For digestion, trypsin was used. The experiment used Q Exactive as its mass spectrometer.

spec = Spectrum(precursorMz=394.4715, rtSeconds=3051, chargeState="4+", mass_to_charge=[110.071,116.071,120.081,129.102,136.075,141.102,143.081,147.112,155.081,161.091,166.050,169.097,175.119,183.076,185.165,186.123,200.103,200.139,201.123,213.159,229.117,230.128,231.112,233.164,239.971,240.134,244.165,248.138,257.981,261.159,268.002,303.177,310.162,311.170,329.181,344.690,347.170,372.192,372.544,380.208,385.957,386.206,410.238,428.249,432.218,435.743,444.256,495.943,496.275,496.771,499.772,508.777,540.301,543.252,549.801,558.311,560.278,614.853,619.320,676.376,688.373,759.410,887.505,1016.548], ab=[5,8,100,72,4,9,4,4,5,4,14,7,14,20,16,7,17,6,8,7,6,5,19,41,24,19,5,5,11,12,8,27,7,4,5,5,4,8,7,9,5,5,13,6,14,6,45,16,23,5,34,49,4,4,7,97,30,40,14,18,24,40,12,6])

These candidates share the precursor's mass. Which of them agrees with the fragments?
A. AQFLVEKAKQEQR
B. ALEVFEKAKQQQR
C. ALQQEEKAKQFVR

The answer is A. Count of matched b and y ions: 19 for A, 2 for B and 1 for C.

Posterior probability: 99%
Explained peaks:
- 120.08: imm(F)
- 558.31: y9^2+
- 508.78: y8^2+
- 444.26: b8^2+
- 233.16: FL-CO internal
- 759.41: y6
- 614.85: y10^2+
- 499.77: y8-H2O^2+
- 560.28: y4
- 303.18: y2
- 688.37: b6
- 183.08: b2-NH3
- 200.10: b2
- 185.17: LV-CO internal
- 432.22: y3
- 175.12: y1
- 410.24: y10^3+
- 887.51: b8
- 261.16: FL internal
- 380.21: y6^2+
- 201.12: VE-CO internal
- 372.54: y9^3+
- 549.80: y9-NH3^2+
- 213.16: LV internal
- 229.12: VE internal
- 1016.55: y8
- 435.74: b8-NH3^2+
- 200.14: KA internal
- 428.25: VEKA internal
- 344.69: y5^2+
- 386.21: KQE internal
- 230.13: y5^3+
- 329.18: EKA internal
- 543.25: y4-NH3
- 347.17: b3
- 311.17: EKA-H2O internal